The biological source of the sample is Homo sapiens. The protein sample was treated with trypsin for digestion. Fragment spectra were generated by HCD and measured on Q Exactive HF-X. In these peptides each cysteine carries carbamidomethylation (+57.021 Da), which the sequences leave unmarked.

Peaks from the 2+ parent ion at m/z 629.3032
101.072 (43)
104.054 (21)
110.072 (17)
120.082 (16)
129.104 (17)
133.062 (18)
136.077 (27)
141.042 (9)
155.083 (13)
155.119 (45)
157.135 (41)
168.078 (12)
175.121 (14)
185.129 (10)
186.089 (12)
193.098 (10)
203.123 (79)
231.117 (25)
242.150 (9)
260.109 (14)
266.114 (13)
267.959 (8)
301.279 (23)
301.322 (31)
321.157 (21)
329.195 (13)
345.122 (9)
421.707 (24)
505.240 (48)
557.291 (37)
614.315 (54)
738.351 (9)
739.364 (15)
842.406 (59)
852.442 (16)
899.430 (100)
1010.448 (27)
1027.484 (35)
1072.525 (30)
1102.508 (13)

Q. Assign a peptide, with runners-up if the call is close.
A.
1. VMQGPMGPMGPR	99%

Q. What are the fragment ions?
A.
y9: 899.430
a2: 203.123
y8: 842.406
y6: 614.315
imm Q: 101.072
y5: 557.291
y10: 1027.484
b2: 231.117
y8++: 421.707
imm M: 104.054
y1: 175.121
internal-MQ: 260.109
internal-GP: 155.083
y3: 329.195
internal-QG: 186.089

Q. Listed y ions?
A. y1, y3, y5, y6, y8, y9 and y10.